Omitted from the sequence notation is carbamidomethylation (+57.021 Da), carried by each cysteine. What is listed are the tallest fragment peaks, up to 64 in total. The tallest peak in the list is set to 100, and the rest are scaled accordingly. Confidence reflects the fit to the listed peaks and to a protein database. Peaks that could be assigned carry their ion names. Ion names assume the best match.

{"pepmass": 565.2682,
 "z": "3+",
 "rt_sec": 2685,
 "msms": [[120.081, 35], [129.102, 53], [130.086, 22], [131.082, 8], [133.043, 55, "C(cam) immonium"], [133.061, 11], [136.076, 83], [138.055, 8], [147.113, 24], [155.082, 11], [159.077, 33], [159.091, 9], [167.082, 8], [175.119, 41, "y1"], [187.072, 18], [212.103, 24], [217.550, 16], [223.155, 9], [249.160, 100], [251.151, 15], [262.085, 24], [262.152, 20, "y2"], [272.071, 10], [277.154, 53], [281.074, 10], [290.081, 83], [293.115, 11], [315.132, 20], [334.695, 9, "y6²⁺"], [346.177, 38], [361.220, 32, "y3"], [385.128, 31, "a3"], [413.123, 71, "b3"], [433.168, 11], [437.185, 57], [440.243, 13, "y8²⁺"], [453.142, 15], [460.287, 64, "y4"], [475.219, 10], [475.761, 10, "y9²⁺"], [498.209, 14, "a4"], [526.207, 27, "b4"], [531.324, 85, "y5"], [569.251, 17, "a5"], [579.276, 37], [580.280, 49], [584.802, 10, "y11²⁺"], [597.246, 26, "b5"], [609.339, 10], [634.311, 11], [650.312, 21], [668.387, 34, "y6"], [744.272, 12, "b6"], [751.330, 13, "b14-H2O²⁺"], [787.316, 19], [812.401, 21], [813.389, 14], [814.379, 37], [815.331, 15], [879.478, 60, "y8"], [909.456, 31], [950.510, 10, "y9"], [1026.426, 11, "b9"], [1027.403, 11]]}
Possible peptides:
1. (+27.99)-SCHLAM(+15.99)APNHAVVSR | 50%
2. S(+27.99)CHLAM(+15.99)APNHAVVSR | 35%
3. none of these | 15%

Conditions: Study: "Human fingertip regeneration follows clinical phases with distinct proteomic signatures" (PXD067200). Sampled organism(s): Homo sapiens. Recorded for this sample: material: wound fluid; clinical group: fingertip amputation wound; treatment: silicone finger cap. Digestion of the proteins employed trypsin. These spectra were measured on Q Exactive HF.